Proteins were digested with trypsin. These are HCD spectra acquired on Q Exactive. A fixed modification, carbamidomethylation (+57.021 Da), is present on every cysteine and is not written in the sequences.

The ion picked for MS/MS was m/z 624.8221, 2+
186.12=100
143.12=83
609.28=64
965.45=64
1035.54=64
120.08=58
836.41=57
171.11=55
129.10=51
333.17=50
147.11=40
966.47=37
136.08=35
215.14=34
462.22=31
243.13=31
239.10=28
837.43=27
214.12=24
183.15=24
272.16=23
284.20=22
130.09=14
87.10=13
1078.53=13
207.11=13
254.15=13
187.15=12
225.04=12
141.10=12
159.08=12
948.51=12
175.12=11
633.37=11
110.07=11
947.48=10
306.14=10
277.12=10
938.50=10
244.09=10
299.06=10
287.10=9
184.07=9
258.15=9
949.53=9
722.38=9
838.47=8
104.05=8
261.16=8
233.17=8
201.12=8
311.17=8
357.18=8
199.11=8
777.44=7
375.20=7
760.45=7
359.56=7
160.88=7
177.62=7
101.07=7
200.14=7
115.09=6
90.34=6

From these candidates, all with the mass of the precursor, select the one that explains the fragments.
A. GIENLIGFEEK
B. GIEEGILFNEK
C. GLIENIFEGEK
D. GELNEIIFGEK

Choice C, GLIENIFEGEK. The counts of b and y ions that match are 5 for A, 3 for B, 10 for C and 2 for D.

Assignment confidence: 0.90
Explained peaks: 120.08 Imm-F | 129.10 y1-H2O | 130.09 y1-NH3 | 143.12 a2 | 147.11 y1 | 171.11 b2 | 215.14 int. IE-CO | 233.17 int. IF-CO | 243.13 int. IE | 258.15 y2-H2O | 261.16 int. IF | 277.12 int. FE | 284.20 b3 | 333.17 y3 | 375.20 int. NIF | 462.22 y4 | 609.28 y5 | 722.38 y6 | 836.41 y7 | 965.45 y8 | 1078.53 y9